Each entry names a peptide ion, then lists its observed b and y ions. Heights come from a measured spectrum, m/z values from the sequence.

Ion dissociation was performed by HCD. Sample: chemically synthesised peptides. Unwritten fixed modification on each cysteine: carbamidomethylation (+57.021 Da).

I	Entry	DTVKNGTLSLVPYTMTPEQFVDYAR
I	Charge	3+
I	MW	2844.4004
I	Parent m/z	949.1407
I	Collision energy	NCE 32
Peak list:
175.1190 <10>(y1)  246.1561 <6>(y2)  409.2194 <34>(y3)  458.7404 <8>(b9 2+)  524.2463 <10>(y4)
562.7722 <13>(y9 2+)  623.3148 <8>(y5)  770.3832 <16>(y6)  829.4414 <9>(b8)  859.3981 <6>(y14 2+)
898.4418 <33>(y7)  916.4734 <9>(b9)  1027.4844 <8>(y8)  1029.5575 <15>(b10)  1124.5371 <100>(y9)
1128.6259 <24>(b11)  1225.5848 <25>(y10)  1356.6252 <13>(y11)  1457.6730 <12>(y12)  1717.7891 <28>(y14)

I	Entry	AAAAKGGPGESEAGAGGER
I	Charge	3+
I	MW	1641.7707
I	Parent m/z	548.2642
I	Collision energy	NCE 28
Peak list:
143.0815 <25>(b2)  214.1186 <11>(b3)  285.1557 <7>(b4)  309.1537 <5>(y7 2+)  361.1830 <7>(y3)
405.7089 <12>(b10 2+)  418.2045 <38>(y4)  449.2249 <7>(b11 2+)  489.2416 <23>(y5)  510.2231 <6>(y11 2+)
513.7462 <15>(b12 2+)  546.2631 <100>(y6)  549.2647 <57>(b13 2+)  577.7755 <16>(b14 2+)  617.3002 <61>(y7)
670.3155 <20>(b17 2+)  679.8184 <6>(y15 2+)  715.3369 <7>(y16 2+)  734.8368 <19>(b18 2+)  746.3428 <13>(y8)
750.8555 <33>(y17 2+)  810.4105 <20>(b10)  833.3748 <13>(y9)  897.4424 <6>(b11)

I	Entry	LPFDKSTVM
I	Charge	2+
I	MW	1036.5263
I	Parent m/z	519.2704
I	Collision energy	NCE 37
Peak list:
150.0583 <100>(y1)  211.1441 <26>(b2)  249.1267 <22>(y2)  414.2020 <6>(y7 2+)  462.7284 <71>(y8 2+)
473.2395 <6>(b4)  565.3014 <17>(y5)  601.3344 <10>(b5)  680.3284 <34>(y6)  688.3665 <4>(b6)
789.4141 <8>(b7)  827.3968 <60>(y7)  924.4495 <18>(y8)

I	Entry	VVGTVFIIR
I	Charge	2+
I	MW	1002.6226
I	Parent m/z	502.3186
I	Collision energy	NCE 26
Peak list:
175.1190 <2>(y1)  199.1441 <30>(b2)  256.1656 <3>(b3)  288.2030 <2>(y2)  324.2156 <1>(y5 2+)
357.2133 <4>(b4)  374.7394 <1>(y6 2+)  401.2871 <2>(y3)  403.2502 <1>(y7 2+)  452.7844 <1>(y8 2+)
456.2816 <1>(b5)  548.3555 <15>(y4)  603.3501 <1>(b6)  647.4239 <10>(y5)  716.4341 <1>(b7)
748.4716 <5>(y6)  805.4930 <100>(y7)  904.5615 <7>(y8)

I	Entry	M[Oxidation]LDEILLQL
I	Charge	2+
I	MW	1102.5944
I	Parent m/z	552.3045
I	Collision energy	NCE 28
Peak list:
132.1019 <30>(y1)  260.1605 <31>(y2)  261.1267 <18>(b2)  376.1537 <9>(b3)  505.1963 <37>(b4)
618.2803 <62>(b5)  731.3644 <100>(b6)

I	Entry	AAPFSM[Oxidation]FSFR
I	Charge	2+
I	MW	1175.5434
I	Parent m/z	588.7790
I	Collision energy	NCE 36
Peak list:
143.0815 <16>(b2)  175.1190 <29>(y1)  240.1343 <12>(b3)  322.1874 <9>(y2)  409.2194 <20>(y3)
469.2155 <5>(y7 2+)  517.7418 <48>(y8 2+)  556.2878 <32>(y4)  703.3232 <14>(y5)  790.3552 <100>(y6)
937.4236 <79>(y7)  1034.4764 <17>(y8)

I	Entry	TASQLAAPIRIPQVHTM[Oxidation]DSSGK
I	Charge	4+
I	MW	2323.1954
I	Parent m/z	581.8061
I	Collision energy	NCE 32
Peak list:
147.1128 <39>(y1)  173.0921 <87>(b2)  204.1343 <10>(y2)  291.1663 <7>(y3)  378.1983 <27>(y4)
388.1827 <7>(b4)  439.6873 <9>(y8 2+)  493.2253 <7>(y5)  501.2667 <7>(b5)  561.2945 <55>(y15 3+)
584.9736 <46>(y16 3+)  608.6526 <66>(y17 3+)  646.3473 <77>(y18 3+)  718.0441 <14>(y20 3+)  736.3698 <13>(y13 2+)
741.3083 <24>(y7)  841.4382 <100>(y15 2+)  876.9567 <59>(y16 2+)  878.3672 <14>(y8)  912.4753 <85>(y17 2+)
969.0173 <44>(y18 2+)

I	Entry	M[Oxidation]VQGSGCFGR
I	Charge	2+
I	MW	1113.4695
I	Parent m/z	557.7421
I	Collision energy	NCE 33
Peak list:
175.1190 <4>(y1)  232.1404 <9>(y2)  247.1111 <24>(b2)  298.6341 <1>(y5 2+)  342.1501 <1>(y6 2+)
375.1697 <17>(b3)  379.2088 <11>(y3)  432.1911 <1>(b4)  434.6902 <2>(y8 2+)  484.2244 <1>(y9 2+)
519.2231 <1>(b5)  539.2395 <6>(y4)  596.2609 <20>(y5)  683.2930 <18>(y6)  740.3145 <90>(y7)
868.3730 <100>(y8)  967.4414 <11>(y9)

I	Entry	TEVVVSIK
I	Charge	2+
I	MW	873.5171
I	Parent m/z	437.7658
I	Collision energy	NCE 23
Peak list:
147.1128 <3>(y1)  231.0975 <73>(b2)  260.1969 <2>(y2)  273.1865 <1>(y5 2+)  322.7207 <2>(y6 2+)
330.1660 <12>(b3)  347.2289 <8>(y3)  387.2420 <1>(y7 2+)  446.2973 <12>(y4)  528.3028 <1>(b5)
545.3657 <32>(y5)  615.3348 <1>(b6)  644.4341 <100>(y6)  773.4767 <9>(y7)

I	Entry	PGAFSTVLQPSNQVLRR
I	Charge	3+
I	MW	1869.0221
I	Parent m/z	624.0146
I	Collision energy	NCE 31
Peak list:
155.0815 <21>(b2)  175.1190 <5>(y1)  226.1186 <27>(b3)  373.1870 <6>(b4)  460.2191 <2>(b5)
485.2831 <7>(y8 2+)  549.3123 <5>(y9 2+)  561.2667 <1>(b6)  605.8544 <18>(y10 2+)  655.3886 <16>(y11 2+)
660.3351 <3>(b7)  705.9124 <31>(y12 2+)  749.4285 <76>(y13 2+)  773.4192 <2>(b8)  822.9626 <49>(y14 2+)
858.4812 <38>(y15 2+)  886.9919 <100>(y16 2+)  901.4778 <3>(b9)  969.5588 <2>(y8)

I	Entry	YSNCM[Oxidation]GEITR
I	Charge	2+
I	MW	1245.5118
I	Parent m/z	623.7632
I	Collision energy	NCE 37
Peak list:
175.1190 <50>(y1)  251.1026 <13>(b2)  276.1666 <38>(y2)  389.2507 <35>(y3)  441.6940 <12>(y7 2+)
518.2933 <11>(y4)  575.3148 <100>(y5)  722.3502 <39>(y6)  882.3808 <14>(y7)

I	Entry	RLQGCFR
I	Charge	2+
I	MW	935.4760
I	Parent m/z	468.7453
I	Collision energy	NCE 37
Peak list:
175.1190 <100>(y1)  270.1924 <11>(b2)  322.1874 <16>(y2)  398.2510 <18>(b3)  455.2725 <33>(b4)
482.2180 <3>(y3)  539.2395 <32>(y4)  615.3032 <43>(b5)  667.2980 <46>(y5)  762.3716 <25>(b6)
780.3821 <70>(y6)